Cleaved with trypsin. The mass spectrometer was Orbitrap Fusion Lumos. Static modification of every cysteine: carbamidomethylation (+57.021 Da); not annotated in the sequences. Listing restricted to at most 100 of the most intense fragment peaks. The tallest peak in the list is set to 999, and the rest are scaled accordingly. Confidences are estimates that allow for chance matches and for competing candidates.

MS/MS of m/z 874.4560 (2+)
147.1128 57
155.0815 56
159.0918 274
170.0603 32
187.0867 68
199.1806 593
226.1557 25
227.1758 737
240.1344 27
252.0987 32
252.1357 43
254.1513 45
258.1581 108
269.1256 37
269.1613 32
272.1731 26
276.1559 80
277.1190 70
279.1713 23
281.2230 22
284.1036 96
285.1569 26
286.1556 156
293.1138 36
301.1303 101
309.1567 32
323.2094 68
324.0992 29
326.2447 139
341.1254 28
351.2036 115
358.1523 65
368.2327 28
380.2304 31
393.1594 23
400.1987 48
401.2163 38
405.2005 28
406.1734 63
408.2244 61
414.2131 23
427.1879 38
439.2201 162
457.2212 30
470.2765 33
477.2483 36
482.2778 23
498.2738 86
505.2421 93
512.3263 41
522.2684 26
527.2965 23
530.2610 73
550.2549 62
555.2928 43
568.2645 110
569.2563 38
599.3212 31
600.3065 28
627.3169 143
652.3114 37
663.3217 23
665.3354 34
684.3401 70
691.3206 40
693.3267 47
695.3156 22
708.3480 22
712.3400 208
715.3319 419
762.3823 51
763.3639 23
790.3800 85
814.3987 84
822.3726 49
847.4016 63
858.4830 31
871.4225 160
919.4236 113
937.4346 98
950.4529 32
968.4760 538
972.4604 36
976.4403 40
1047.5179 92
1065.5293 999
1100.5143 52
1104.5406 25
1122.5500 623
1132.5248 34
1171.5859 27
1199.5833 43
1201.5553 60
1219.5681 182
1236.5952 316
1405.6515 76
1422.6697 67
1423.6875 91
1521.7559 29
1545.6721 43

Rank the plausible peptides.
LIVWNGPPGVFEYEK, near certain, 99%

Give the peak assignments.
y1 (147.1128), y2 (276.1559), y3 (439.2201), y4 (568.2645), y5 (715.3319), y6 (814.3987), y7 (871.4225), y8 (968.4760), y9 (1065.5293), y10 (1122.5500), y11 (1236.5952), y12 (1422.6697), b2 (227.1758), b3 (326.2447), b4 (512.3263), y4-H2O (550.2549), y9-H2O (1047.5179), y10-H2O (1104.5406), y11-NH3 (1219.5681), y12-NH3 (1405.6515), a2 (199.1806), int GP (155.0815), int GPP (252.1357), int PGV (254.1513), int NGP (269.1256), int FE (277.1190), int VW (286.1556), int EY (293.1138), int WN (301.1303), int GPPG (309.1567), int PPGV (351.2036), int WNG (358.1523), int VWN (400.1987), int PGVF (401.2163), int VWNG (457.2212), int PPGVF (498.2738), int PGVFE (530.2610), int PPGVFE (627.3169), int PGVFEY (693.3267), W immonium (159.0918)